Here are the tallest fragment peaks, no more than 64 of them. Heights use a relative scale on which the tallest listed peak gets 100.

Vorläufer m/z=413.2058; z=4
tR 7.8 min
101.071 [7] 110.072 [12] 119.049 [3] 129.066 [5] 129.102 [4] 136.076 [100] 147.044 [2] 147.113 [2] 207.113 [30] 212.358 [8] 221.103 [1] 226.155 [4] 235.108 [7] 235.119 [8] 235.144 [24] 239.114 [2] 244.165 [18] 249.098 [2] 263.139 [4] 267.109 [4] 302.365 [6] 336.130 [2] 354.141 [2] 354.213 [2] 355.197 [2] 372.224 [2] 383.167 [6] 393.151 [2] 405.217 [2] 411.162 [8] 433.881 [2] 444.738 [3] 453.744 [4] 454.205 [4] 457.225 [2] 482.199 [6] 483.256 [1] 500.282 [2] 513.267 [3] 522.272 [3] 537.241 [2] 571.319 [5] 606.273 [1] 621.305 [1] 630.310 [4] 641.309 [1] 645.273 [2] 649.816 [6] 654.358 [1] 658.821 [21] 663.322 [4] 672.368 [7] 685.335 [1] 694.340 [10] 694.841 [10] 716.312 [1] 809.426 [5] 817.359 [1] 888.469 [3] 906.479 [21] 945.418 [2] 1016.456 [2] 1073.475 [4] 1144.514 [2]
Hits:
1. VYAGSEHPHTAQQPK, high, 99%
PTMs: none | Calculated mass: 1648.7958 Da | Precursor mass error: -1.0 ppm | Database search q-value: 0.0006 | Organism: Legionella pneumophila | Precursor neutral mass: 1648.794 Da | Order not shown by the fragments: V1-Y2, S5-E6
Assignments:
imm(Q) 101.071
imm(H) 110.072
int. AG 129.066
y1-H2O 129.102
imm(Y) 136.076
y1 147.113
int. YA-CO 207.113
int. HT-H2O 221.103
y2-H2O 226.155
int. YA 235.108
int. HP 235.119
a2 235.144
int. HT 239.114
y2 244.165
int. EH-H2O 249.098
b2 263.139
int. EH 267.109
int. SEH-H2O 336.130
int. SEH 354.141
y3-H2O 354.213
y3-NH3 355.197
y3 372.224
y7++ 405.217
int. GSEH 411.162
y8-H2O++ 444.738
y8++ 453.744
y4-NH3 483.256
y4 500.282
y9-H2O++ 513.267
y9++ 522.272
y5 571.319
y11-H2O++ 621.305
y11++ 630.310
y12-H2O++ 649.816
y6-H2O 654.358
y12++ 658.821
int. PHTAQQ 663.322
y6 672.368
y13-H2O++ 685.335
y13++ 694.340
y13++ isotope 694.841
y7 809.426
y8-H2O 888.469
y8 906.479

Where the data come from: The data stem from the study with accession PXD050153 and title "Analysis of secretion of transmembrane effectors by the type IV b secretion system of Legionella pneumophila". The sample under study is from Legionella pneumophila. The peptides come from proteins digested with trypsin. Acquired on Q Exactive with HCD.